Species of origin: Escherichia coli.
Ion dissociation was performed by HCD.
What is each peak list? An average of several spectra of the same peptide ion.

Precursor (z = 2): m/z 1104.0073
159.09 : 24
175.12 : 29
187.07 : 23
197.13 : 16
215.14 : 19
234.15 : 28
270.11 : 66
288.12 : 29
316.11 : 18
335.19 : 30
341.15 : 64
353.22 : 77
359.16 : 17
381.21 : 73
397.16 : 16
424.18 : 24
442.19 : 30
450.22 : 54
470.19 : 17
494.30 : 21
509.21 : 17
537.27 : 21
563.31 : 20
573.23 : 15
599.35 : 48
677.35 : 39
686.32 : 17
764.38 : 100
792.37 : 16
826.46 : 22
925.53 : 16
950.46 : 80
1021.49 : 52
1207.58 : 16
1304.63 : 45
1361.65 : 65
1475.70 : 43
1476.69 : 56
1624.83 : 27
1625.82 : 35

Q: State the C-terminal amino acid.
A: That is lysine (K).

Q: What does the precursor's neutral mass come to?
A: Taking the proton mass 1.00728 off the m/z and then multiplying by 2 gives 2206.000 Da.

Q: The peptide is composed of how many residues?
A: Residue count: 20.

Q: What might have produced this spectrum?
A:
1) GETAMT[+27.9949]INGPWAWSNIDTSK, probability 0.99

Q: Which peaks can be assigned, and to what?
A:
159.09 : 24 immonium W
175.12 : 29 ?
187.07 : 23 b2
197.13 : 16 ?
215.14 : 19 ?
234.15 : 28 y2
270.11 : 66 b3-H2O
288.12 : 29 b3
316.11 : 18 ?
335.19 : 30 y3
341.15 : 64 b4-H2O
353.22 : 77 ?
359.16 : 17 b4
381.21 : 73 ?
397.16 : 16 ?
424.18 : 24 ?
442.19 : 30 ?
450.22 : 54 y4
470.19 : 17 ?
494.30 : 21 ?
509.21 : 17 ?
537.27 : 21 ?
563.31 : 20 y5
573.23 : 15 ?
599.35 : 48 ?
677.35 : 39 y6
686.32 : 17 ?
764.38 : 100 y7
792.37 : 16 ?
826.46 : 22 ?
925.53 : 16 ?
950.46 : 80 y8
1021.49 : 52 y9
1207.58 : 16 y10
1304.63 : 45 y11
1361.65 : 65 y12
1475.70 : 43 y13
1476.69 : 56 y13 13C
1624.83 : 27 ?
1625.82 : 35 ?

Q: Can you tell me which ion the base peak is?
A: At m/z 764.38: y7, corresponding to the last 7 residues (SNIDTSK), charge 1+.

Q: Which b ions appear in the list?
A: b2, b3 and b4.

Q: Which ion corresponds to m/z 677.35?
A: m/z 677.35: y6, the last 6 residues (NIDTSK), charge 1+.